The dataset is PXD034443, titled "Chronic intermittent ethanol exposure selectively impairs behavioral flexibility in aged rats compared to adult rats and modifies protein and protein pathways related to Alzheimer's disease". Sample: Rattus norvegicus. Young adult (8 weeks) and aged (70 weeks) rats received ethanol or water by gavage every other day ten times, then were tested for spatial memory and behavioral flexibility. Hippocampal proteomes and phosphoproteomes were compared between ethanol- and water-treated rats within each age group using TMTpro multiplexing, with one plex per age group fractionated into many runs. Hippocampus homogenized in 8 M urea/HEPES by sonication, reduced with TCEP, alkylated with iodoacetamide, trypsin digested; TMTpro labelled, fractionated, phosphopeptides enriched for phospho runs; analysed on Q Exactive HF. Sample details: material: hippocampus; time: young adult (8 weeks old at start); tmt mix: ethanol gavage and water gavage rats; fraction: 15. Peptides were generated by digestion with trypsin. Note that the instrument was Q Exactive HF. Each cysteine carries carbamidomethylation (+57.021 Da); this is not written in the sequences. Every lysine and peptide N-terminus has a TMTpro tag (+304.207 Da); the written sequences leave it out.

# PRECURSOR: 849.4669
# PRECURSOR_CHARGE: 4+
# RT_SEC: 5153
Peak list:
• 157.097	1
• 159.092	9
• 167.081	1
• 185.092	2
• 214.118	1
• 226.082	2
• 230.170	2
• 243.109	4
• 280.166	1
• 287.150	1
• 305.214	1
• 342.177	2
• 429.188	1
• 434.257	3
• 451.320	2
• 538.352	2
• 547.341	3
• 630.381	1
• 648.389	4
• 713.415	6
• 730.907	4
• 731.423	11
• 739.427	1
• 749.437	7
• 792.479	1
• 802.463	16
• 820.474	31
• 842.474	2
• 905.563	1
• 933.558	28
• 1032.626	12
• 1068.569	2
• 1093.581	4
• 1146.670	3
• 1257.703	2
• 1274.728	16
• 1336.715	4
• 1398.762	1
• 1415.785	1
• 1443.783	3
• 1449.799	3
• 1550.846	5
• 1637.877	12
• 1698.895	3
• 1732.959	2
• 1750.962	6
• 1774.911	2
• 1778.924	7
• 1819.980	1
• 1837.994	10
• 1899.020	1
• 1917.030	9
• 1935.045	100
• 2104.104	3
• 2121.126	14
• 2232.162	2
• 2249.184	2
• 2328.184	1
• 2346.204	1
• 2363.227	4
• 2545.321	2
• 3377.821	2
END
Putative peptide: ELTTALVNQWPSLSTLSRPEGASNSK, probability 99%
PTMs: only the fixed ones; Precursor error: -0.1 ppm; Matched intensity: 90%; Bonds covered: 20 of 25; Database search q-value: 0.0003; Observed mass: 3393.838 Da; Stretches of unproven order: S17-R18, P19-A22, S23-N24
Matched peaks: {"internal PS-CO": 157.097, "immonium W": 159.092, "internal PS-H2O": 167.081, "internal PS": 185.092, "internal VN": 214.118, "internal NQ": 243.109, "tag ion": 305.214, "internal VNQ": 342.177, "internal NQW": 429.188, "b1": 434.257, "y1": 451.320, "y2": 538.352, "b2": 547.341, "b3-H2O": 630.381, "b3": 648.389, "b4-H2O": 731.423, "y4": 739.427, "b4": 749.437, "a5": 792.479, "b5-H2O": 802.463, "b5": 820.474, "a6": 905.563, "b6": 933.558, "b7": 1032.626, "y8": 1093.581, "b8": 1146.670, "b9-NH3": 1257.703, "b9": 1274.728, "y10": 1336.715, "b10-NH3": 1443.783, "y11": 1449.799, "y12": 1550.846, "y13": 1637.877, "y14-H2O": 1732.959, "y14": 1750.962, "y15-H2O": 1819.980, "y15": 1837.994, "y16-H2O": 1917.030, "y16": 1935.045, "y17-NH3": 2104.104, "y17": 2121.126, "y18-NH3": 2232.162, "y18": 2249.184, "y19-NH3": 2346.204, "y19": 2363.227}